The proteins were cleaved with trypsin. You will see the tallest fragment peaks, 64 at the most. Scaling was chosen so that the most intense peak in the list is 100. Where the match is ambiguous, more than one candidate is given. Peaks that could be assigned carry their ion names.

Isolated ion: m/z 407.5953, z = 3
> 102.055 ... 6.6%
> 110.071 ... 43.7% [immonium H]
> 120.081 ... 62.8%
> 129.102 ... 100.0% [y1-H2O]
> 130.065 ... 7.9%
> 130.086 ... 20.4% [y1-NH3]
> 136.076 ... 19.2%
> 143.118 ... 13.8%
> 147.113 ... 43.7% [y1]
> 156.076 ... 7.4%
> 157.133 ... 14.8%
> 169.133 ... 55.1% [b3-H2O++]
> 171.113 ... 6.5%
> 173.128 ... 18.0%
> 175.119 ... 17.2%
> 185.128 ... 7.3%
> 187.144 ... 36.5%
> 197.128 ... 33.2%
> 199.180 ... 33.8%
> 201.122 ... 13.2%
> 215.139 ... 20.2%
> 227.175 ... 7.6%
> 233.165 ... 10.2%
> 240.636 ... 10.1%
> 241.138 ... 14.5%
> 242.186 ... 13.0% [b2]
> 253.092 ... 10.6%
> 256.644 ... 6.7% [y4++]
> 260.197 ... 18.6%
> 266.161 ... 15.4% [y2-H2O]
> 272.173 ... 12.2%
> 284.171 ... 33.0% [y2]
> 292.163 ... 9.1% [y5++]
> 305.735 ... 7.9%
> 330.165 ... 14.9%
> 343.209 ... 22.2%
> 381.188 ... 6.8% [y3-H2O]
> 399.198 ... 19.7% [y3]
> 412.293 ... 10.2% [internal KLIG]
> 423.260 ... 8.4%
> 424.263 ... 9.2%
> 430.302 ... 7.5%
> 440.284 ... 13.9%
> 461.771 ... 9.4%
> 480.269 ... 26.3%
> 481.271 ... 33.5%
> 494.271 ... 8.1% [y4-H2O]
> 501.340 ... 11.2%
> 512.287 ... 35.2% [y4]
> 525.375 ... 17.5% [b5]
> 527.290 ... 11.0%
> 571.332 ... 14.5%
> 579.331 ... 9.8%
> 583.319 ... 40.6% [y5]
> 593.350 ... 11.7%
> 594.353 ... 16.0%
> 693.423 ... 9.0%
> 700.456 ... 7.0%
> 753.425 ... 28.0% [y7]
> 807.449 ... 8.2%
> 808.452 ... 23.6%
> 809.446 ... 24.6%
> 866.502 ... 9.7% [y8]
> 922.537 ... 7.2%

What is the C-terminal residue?
That is lysine (K).

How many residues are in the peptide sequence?
It contains 11 residues.

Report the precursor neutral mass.
Mass (neutral) 1219.764 Da, computed as (m/z − 1.00728) × 3.

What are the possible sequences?
IKLIGLALDHK
Probability: 99%

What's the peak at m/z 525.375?
For m/z 525.375, the assignment is b5: the first 5 residues (IKLIG), charge 1+.